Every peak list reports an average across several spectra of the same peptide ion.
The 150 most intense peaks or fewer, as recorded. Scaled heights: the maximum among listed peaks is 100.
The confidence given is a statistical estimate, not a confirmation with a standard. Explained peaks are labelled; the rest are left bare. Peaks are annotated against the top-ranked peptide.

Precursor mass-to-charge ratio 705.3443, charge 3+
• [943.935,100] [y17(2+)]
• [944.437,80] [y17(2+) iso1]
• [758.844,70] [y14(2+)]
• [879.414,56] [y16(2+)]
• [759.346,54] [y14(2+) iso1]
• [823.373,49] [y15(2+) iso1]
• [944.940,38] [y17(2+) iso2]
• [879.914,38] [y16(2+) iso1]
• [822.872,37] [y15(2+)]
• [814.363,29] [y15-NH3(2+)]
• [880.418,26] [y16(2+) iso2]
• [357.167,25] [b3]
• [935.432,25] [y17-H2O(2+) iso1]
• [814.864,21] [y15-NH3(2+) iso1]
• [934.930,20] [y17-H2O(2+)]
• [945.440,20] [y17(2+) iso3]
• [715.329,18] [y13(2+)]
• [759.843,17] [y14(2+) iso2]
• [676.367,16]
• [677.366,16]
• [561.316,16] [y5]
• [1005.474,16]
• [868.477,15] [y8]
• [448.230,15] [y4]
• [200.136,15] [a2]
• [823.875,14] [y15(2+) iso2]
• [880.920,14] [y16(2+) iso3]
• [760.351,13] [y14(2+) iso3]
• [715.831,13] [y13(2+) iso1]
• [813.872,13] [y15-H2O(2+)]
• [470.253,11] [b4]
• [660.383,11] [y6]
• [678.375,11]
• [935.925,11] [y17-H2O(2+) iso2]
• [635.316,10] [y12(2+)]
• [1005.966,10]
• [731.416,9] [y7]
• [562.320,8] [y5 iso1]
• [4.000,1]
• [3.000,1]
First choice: NIELQSC[Carbamidomethyl]SENAHAVLTAEK (very high)
Monoisotopic mass: 2113.0110 Da
Matched intensity: 93%

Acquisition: The sample material stems from Zea mays. These are CID spectra.